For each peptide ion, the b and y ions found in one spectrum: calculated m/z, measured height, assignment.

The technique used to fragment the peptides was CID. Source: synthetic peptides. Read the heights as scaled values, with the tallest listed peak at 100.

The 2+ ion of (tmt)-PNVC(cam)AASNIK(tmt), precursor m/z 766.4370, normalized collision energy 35
(376.2757 71) (y1)
(416.7581 2) (y6++)
(441.2659 34) (b2)
(489.3598 28) (y2)
(496.7735 1) (y7++)
(540.3343 42) (b3)
(546.3077 2) (y8++)
(603.4027 22) (y3)
(690.4348 57) (y4)
(700.3650 53) (b4)
(761.4719 4) (y5)
(771.4021 12) (b5)
(832.5090 39) (y6)
(842.4392 40) (b6)
(929.4712 20) (b7)
(992.5396 100) (y7)
(1043.5142 48) (b8)
(1091.6080 21) (y8)
(1156.5983 58) (b9)
(1205.6510 14) (y9)

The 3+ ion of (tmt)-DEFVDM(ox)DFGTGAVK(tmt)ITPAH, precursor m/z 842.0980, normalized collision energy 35
(324.1666 40) (y3)
(345.1971 10) (b1)
(425.2143 16) (y4)
(448.2818 4) (y6++)
(474.2397 12) (b2)
(497.8160 4) (y7++)
(533.3345 3) (y8++)
(538.2984 7) (y5)
(561.8453 4) (y9++)
(612.3691 5) (y10++)
(621.3082 16) (b3)
(640.8798 5) (y11++)
(714.4141 43) (y12++)
(720.3766 34) (b4)
(771.9275 3) (y13++)
(835.4035 1) (b5)
(845.4452 4) (y14++)
(895.5563 24) (y6)
(902.9587 2) (y15++)
(952.4929 4) (y16++)
(982.4389 6) (b6)
(993.9978 28) (b14++)
(994.6247 61) (y7)
(1026.0271 5) (y17++)
(1050.5398 44) (b15++)
(1065.6617 6) (y8)
(1090.5483 4) (y18++)
(1097.4658 41) (b7)
(1101.0637 80) (b16++)
(1122.6832 14) (y9)
(1149.5901 2) (b17++)
(1185.1086 100) (b18++)
(1223.7310 3) (y10)
(1244.5343 9) (b8)
(1280.7524 7) (y11)
(1301.5558 5) (b9)
(1402.6034 3) (b10)
(1459.6249 1) (b11)
(1530.6620 3) (b12)
(1629.7303 3) (b13)

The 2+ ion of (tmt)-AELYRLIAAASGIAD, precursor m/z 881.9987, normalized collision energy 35
(301.2073 4) (b1)
(318.1660 1) (y3)
(430.2499 7) (b2)
(462.2195 1) (y5)
(533.2566 2) (y6)
(543.3340 6) (b3)
(544.8369 4) (b7++)
(580.3555 6) (b8++)
(604.2937 3) (y7)
(610.8353 1) (y12++)
(615.8740 13) (b9++)
(651.3926 15) (b10++)
(667.3774 2) (y13++)
(675.3308 3) (y8)
(694.9086 17) (b11++)
(706.3973 4) (b4)
(723.4193 86) (b12++)
(731.8986 8) (y14++)
(779.9614 100) (b13++)
(788.4149 6) (y9)
(815.4799 73) (b14++)
(862.4984 10) (b5)
(901.4989 1) (y10)
(975.5825 4) (b6)
(1057.6000 4) (y11)
(1088.6665 11) (b7)
(1159.7036 10) (b8)
(1220.6633 5) (y12)
(1230.7407 10) (b9)
(1301.7778 7) (b10)
(1333.7474 6) (y13)
(1388.8099 3) (b11)
(1445.8314 8) (b12)
(1462.7900 4) (y14)
(1558.9154 1) (b13)

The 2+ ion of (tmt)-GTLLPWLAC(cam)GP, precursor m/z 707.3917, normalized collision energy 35
(333.1227 26) (y3)
(388.2393 2) (b2)
(404.1598 20) (y4)
(501.3234 7) (b3)
(517.2439 15) (y5)
(614.4075 100) (b4)
(800.3760 79) (y7)
(897.5396 26) (b6)
(913.4600 6) (y8)
(1010.6236 48) (b7)
(1081.6608 50) (b8)
(1241.6914 24) (b9)
(1298.7129 8) (b10)

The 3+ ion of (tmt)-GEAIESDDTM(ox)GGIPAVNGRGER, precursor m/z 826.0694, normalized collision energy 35
(259.1457 1) (y4++)
(287.1917 3) (b1)
(344.6779 8) (y6++)
(361.1830 8) (y3)
(394.2121 2) (y7++)
(416.2343 7) (b2)
(429.7307 5) (y8++)
(478.2570 8) (y9++)
(487.2714 3) (b3)
(534.7991 7) (y10++)
(574.3056 22) (y5)
(591.8206 16) (y12++)
(600.3555 11) (b4)
(665.3383 5) (y13++)
(688.3485 7) (y6)
(715.8621 100) (y14++)
(729.3980 30) (b5)
(773.3755 60) (y15++)
(787.4169 2) (y7)
(816.4301 72) (b6)
(858.4540 3) (y8)
(874.4050 16) (y17++)
(931.4570 53) (b7)
(938.9263 31) (y18++)
(955.5068 12) (y9)
(995.4684 6) (y19++)
(1030.9869 6) (y20++)
(1046.4840 80) (b8)
(1058.5126 2) (b19++)
(1095.5082 3) (y21++)
(1125.6123 5) (y11)
(1147.5316 7) (b9)
(1151.5446 25) (b21++)
(1182.6338 2) (y12)
(1294.5670 1) (b10)
(1351.5885 5) (b11)
(1408.6100 2) (b12)
(1521.6940 6) (b13)

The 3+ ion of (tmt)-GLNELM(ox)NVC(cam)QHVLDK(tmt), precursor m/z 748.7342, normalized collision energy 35
(376.2757 64) (y1)
(420.7607 14) (y5++)
(491.3027 32) (y2)
(514.3187 5) (b3)
(564.8053 5) (y7++)
(604.3867 100) (y3)
(614.3395 9) (y8++)
(643.3613 18) (b4)
(671.3610 9) (y9++)
(703.4551 68) (y4)
(756.4453 18) (b5)
(771.3737 59) (b11++)
(801.4207 9) (y11++)
(820.9080 64) (b12++)
(840.5141 23) (y5)
(877.4500 23) (b13++)
(903.4807 14) (b6)
(934.9634 55) (b14++)
(968.5726 5) (y6)
(1017.5236 9) (b7)
(1116.5920 9) (b8)
(1128.6033 9) (y7)
(1276.6227 5) (b9)
(1341.7146 9) (y9)
(1404.6813 5) (b10)